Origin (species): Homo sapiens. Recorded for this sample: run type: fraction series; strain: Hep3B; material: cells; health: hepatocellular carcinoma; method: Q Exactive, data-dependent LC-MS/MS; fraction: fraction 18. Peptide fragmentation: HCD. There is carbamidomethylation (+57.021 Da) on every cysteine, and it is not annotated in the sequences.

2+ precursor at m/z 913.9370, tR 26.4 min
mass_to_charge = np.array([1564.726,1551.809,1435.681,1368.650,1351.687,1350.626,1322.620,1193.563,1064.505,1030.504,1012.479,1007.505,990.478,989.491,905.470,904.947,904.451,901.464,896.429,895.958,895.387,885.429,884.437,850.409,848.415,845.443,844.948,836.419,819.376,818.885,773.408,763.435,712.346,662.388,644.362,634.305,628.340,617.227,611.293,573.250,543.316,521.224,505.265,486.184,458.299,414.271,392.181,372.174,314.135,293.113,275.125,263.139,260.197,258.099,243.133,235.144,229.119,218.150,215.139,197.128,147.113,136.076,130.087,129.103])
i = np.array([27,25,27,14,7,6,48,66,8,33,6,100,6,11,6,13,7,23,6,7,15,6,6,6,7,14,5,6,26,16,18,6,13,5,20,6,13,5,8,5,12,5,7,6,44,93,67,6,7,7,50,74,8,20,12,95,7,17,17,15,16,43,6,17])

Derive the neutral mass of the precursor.
The value is 1825.859 Da, the product of (m/z − 1.00728) and 2.

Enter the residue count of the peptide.
Residue count: 15.

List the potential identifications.
YVEIEYEQETEPVAK
Assignment confidence: high

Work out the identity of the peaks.
| m/z | ion |
|---|---|
| 147.113 | y1 +K |
| 218.150 | y2 +A |
| 414.271 | y4 +PV |
| 543.316 | y5 +E |
| 644.362 | y6 +T |
| 773.408 | y7 +E |
| 901.464 | y8 +Q |
| 1030.504 | y9 +E |
| 1193.563 | y10 +Y |
| 1322.620 | y11 +E |
| 1435.681 | y12 +I |
| 1564.726 | y13 +E |
| 263.139 | b2 +YV |
| 392.181 | b3 +E |
| 505.265 | b4 +I |
| 634.305 | b5 +E |
| 129.103 | y1-H2O |
| 130.087 | y1-NH3 |
| 884.437 | y8-NH3 |
| 235.144 | a2 |
| 197.128 | int PV |
| 215.139 | int EI-CO |
| 229.119 | int VE |
| 243.133 | int EI |
| 293.113 | int EY |
| 372.174 | int EIE |
| 136.076 | imm Y |

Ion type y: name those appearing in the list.
y1, y2, y4, y5, y6, y7, y8, y9, y10, y11, y12 and y13.

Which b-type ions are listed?
b2, b3, b4 and b5.

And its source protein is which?
Protein MAK16 homolog (MAK16, Q9BXY0), residues 282 to 296.

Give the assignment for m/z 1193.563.
The peak at m/z 1193.563 is the ion y10, which here means the last 10 residues (YEQETEPVAK), charge 1+.